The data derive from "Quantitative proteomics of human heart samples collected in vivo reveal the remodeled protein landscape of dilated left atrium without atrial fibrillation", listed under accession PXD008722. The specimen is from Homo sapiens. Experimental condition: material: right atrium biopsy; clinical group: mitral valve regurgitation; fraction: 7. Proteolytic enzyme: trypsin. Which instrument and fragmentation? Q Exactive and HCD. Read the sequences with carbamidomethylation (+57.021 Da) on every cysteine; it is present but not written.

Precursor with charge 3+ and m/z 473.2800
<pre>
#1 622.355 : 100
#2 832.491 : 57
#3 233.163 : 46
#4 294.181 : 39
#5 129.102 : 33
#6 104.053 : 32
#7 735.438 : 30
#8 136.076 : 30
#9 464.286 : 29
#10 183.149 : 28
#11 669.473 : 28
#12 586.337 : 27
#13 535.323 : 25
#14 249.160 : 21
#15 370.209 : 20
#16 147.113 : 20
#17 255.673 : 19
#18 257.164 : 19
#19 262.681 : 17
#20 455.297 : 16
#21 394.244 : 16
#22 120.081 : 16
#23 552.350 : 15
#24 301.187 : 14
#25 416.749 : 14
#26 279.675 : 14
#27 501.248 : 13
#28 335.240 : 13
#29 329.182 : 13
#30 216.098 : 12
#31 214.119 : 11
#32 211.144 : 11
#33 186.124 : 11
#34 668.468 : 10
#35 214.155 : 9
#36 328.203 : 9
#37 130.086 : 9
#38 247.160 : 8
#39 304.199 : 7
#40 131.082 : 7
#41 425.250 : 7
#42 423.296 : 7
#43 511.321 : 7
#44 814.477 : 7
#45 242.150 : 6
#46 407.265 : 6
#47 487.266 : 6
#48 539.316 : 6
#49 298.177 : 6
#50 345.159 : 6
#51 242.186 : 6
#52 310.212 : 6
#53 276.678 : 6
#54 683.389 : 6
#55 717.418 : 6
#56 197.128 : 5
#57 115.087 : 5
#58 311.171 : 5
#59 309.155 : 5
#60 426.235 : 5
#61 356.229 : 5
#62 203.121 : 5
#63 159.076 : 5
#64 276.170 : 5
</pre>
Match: IKNVMPLSAGLFK
Match confidence: confident
Competing matches: n/a
Modifications: none
Chemical formula: C66H112N16O16S
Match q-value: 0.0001
Source protein: Ryanodine receptor 2 (RYR2, Q92736)
Position in protein: 1560-1572
Taxon: Homo sapiens
Explained peaks:
- y1, 147.113
- y2, 294.181
- y3, 407.265
- y4, 464.286
- y5, 535.323
- y6, 622.355
- y7, 735.438
- y8, 832.491
- y8²⁺, 416.749
- b2, 242.186
- b3, 356.229
- b4, 455.297
- b5, 586.337
- b6, 683.389
- y1-H2O, 129.102
- y1-NH3, 130.086
- y2-H2O, 276.170
- y8-H2O, 814.477
- int SA-CO, 131.082
- int SA, 159.076
- int PL-CO, 183.149
- int NV-CO, 186.124
- int PL, 211.144
- int NV, 214.119
- int SAG, 216.098
- int AGL, 242.150
- int PLS, 298.177
- int LSAG, 329.182
- int NVM, 345.159
- int PLSAG, 426.235
- int PLSAGL, 539.316
- imm M, 104.053
- imm F, 120.081